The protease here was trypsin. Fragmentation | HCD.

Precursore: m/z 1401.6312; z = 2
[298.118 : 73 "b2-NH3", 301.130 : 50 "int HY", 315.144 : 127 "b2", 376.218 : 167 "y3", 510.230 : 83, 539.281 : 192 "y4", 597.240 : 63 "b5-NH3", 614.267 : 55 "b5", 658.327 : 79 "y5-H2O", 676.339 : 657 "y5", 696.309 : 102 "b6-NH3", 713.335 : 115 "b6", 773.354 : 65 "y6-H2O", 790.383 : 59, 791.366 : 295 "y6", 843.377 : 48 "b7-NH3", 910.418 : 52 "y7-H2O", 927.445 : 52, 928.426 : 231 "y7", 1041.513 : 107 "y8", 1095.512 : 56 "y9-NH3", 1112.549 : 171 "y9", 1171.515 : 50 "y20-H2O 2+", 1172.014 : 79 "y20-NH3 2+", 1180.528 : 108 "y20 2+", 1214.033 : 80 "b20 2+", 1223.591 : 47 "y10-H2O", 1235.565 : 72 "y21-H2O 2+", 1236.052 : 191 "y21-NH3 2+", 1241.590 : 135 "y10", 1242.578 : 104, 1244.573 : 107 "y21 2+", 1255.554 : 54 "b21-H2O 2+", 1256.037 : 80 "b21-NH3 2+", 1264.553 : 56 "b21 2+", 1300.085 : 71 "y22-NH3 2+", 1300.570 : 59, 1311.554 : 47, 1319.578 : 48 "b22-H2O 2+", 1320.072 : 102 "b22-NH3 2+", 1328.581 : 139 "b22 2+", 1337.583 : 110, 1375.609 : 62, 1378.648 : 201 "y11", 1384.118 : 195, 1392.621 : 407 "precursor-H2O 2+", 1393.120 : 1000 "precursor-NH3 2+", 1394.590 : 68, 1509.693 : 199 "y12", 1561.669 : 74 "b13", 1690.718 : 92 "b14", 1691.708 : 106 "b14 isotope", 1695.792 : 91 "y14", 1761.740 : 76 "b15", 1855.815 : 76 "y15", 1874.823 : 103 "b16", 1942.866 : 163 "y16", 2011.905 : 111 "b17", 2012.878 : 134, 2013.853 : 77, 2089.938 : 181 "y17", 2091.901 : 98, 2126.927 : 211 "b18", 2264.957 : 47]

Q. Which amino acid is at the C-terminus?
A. Lysine, i.e. K.

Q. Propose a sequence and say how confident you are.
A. WQQGNVFSC(+57.02)SVMHEALHN(+0.98)HYTQK - secure, 99%

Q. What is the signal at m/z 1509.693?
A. Identity of m/z 1509.693: y12 - the last 12 residues (MHEALHNHYTQK), charge 1+.

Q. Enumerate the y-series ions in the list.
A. y3, y4, y5, y6, y7, y8, y9, y10, y11, y12, y14, y15, y16, y17, y20 and y21.

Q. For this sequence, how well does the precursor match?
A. The deviation from the calculated m/z of 1401.6292 is +1.4 ppm.

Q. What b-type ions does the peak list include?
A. b2, b5, b6, b13, b14, b15, b16, b17, b18, b20, b21 and b22.